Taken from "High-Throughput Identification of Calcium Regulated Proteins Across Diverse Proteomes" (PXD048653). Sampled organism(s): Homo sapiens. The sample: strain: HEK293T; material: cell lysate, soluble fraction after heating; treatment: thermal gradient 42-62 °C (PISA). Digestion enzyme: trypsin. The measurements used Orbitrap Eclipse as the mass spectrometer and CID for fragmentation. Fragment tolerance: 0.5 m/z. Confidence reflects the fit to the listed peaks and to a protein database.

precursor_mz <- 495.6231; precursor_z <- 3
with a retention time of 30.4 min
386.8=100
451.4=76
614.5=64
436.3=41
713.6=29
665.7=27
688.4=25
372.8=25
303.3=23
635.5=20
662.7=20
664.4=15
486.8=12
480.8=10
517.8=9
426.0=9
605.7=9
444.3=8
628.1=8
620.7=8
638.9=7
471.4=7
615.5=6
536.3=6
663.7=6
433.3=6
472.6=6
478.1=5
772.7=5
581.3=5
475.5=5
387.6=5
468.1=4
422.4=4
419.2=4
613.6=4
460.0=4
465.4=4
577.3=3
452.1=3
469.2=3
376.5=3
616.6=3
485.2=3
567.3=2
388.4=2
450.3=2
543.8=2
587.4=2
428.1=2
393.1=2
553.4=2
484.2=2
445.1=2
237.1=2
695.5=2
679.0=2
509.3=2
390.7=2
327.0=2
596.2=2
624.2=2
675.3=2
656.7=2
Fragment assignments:
386.8: b4^2
426.0: y4^2
436.3: b5^2
451.4: y1
475.5: y5^2
517.8: b6^2
614.5: y2
615.5: y2 iso1
635.5: b3
713.6: y3
Ranked matches:
1) (+304.21)-AC(+57.02)VHVYK(+304.21), firm
Modified residues: a TMTpro tag on the N-terminus, carbamidomethylation on C2 and a TMTpro tag on K7 | Elemental formula: C55[13C]14H111N13[15N]4O16S | Error: +0.6 ppm | Bond coverage: 5 of 6 | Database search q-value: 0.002 | From protein: Vacuolar protein sorting-associated protein 18 homolog (VPS18, Q9P253) | Order not fixed by the main ion series: A1-C2